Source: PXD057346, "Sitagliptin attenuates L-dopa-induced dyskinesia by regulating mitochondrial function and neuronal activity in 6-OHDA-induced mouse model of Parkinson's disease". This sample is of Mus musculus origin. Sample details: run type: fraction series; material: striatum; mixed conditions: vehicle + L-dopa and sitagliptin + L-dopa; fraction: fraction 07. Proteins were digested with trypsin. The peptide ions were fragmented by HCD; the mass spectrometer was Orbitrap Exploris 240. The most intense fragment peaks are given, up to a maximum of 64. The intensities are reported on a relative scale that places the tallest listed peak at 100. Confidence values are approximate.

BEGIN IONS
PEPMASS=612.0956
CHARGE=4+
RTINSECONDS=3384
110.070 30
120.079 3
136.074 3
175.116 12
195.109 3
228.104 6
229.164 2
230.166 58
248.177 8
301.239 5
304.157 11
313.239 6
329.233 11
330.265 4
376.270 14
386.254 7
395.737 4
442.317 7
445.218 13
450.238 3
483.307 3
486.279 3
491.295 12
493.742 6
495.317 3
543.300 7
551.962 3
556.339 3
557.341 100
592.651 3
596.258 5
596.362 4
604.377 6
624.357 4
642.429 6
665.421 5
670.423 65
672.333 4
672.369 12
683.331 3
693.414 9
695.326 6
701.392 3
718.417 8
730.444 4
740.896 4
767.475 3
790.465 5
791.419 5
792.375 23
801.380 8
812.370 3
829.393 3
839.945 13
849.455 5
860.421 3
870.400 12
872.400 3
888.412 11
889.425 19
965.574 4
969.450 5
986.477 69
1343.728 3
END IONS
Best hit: [TMT6plex]-VIDLPPTHK[TMT6plex]PPPVYEER (confidence 0.99)
Modified residues: a TMT 6/10/11-plex tag on the N-terminus and a TMT 6/10/11-plex tag on K9; Formula: C108[13C]8H183N25[15N]2O30; Calculated monoisotopic mass: 2444.3833 Da; Matched intensity: 77%; Bond coverage: 15 of 16; Neutral mass: 2444.353 Da; Order not shown by the fragments: Y14-E15
Explained peaks:
immonium H	110.070
immonium Y	136.074
y1	175.116
PP internal	195.109
cleaved tag	230.166
a1	301.239
y2	304.157
b1	329.233
b2	442.317
y7 2+	445.218
y8 2+	493.742
HK[TMT6plex] internal	495.317
b3	557.341
y13 3+	592.651
y4	596.258
THK[TMT6plex] internal	596.362
a4	642.429
b4	670.423
y9 2+	672.369
PPPVYE internal	683.331
PTHK[TMT6plex] internal	693.414
y5	695.326
b9 2+	730.444
y10 2+	740.896
b5	767.475
PPTHK[TMT6plex] internal	790.465
y11 2+	791.419
y6	792.375
y12 2+	839.945
y7-NH3	872.400
y7	889.425
b7	965.574
y8-NH3	969.450
y8	986.477
y9	1343.728